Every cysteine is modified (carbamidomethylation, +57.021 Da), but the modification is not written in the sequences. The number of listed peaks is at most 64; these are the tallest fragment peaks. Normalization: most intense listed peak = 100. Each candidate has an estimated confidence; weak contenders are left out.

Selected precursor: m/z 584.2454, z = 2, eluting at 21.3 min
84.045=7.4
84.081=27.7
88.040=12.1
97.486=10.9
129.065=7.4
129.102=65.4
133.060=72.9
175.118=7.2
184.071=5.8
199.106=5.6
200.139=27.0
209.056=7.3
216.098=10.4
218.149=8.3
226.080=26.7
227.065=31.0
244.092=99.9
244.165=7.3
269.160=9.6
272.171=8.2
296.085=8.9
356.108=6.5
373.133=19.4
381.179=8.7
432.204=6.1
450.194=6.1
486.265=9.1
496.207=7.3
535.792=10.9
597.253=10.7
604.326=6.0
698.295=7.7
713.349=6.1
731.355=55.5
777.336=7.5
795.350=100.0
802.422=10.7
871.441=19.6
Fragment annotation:
y3 +M(+15.99)SK: 381.18
y4 +D: 496.21
y5 +T: 597.25
y6 +T: 698.30
y7 +P: 795.35
b2 +DQ: 244.09
b3 +E: 373.13
y1-H2O: 129.10
y4-CH4SO: 432.20
y7-CH4SO: 731.36
y7-H2O: 777.34
b2-H2O: 226.08
b2-NH3: 227.07
b3-NH3: 356.11
a1: 88.04
a2: 216.10
int PT: 199.11
Imm-E-H2O: 84.05
Imm-K-NH3: 84.08
Plausible peptides:
#1 DQEPTTDM(+15.99)SK [very strong]
Elemental formula: C45H74N12O22S
Calculated monoisotopic mass: 1166.4761 Da
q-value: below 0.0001
Observed mass: 1166.476 Da
Order taken from the database: D1-Q2, M8-K10

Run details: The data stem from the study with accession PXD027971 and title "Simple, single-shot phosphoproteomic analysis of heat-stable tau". Organisms in this study: Macaca mulatta and Rattus norvegicus. Conditions of this sample: material: dorsolateral prefrontal cortex; time: 19.5 years of age; age group: aged, low tau phosphorylation; extract: heat-stable fraction, TiO2 phosphopeptide enrichment. Digestion: trypsin. Spectrometer: Q Exactive.